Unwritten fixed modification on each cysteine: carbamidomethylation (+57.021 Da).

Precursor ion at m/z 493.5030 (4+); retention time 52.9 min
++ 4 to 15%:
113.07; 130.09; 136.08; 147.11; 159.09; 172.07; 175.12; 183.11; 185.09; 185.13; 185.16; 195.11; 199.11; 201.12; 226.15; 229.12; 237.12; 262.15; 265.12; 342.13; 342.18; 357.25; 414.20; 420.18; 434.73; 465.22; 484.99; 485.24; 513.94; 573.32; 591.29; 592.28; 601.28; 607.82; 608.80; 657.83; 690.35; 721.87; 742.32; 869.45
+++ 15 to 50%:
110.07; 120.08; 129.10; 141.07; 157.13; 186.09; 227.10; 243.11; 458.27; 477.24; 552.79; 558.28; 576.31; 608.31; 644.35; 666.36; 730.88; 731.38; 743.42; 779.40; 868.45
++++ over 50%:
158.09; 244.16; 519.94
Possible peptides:
1. NALDPEVQHVHSASELPK, probability 0.99
Mods: none; Molecular formula: C85H135N25O29; Monoisotopic mass: 1969.9858 Da; Intensity explained: 58%; Backbone bonds with an ion: 12 of 17; From protein: V-SNARE coiled-coil homology domain-containing protein (AXG93_4776s1060, A0A176VS82); Organism: Marchantia polymorpha; Observed mass: 1969.983 Da
Peak assignments: 110.07 [imm(H)]; 129.10 [y1-H2O]; 130.09 [y1-NH3]; 147.11 [y1]; 157.13 [int AL-CO]; 158.09 [a2]; 185.13 [int AL]; 186.09 [b2]; 199.11 [int PE-CO]; 201.12 [int LD-CO]; 226.15 [y2-H2O]; 227.10 [int PE]; 229.12 [int LD]; 244.16 [y2]; 342.13 [int DPE]; 357.25 [y3]; 434.73 [y8^2+]; 519.94 [y14^3+]; 552.79 [y10^2+]; 558.28 [y15^3+]; 573.32 [y5]; 607.82 [y11-H2O^2+]; 608.31 [y11-NH3^2+]; 666.36 [y12^2+]; 690.35 [int PEVQHV]; 721.87 [y13-H2O^2+]; 730.88 [y13^2+]; 731.38 [y7]; 779.40 [y14^2+]; 868.45 [y8]

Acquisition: The sample was obtained from Marchantia polymorpha. Conditions of this sample: run type: fraction series; material: thallus with rhizoids; pooled conditions: Tak-1, Tak-2, Mpfer-1, Mpmri-1; extract: strong cation exchange fractionation; fraction: SCX fraction 8. Proteins were digested with trypsin. Note that the data were acquired on Q Exactive Plus with HCD fragmentation.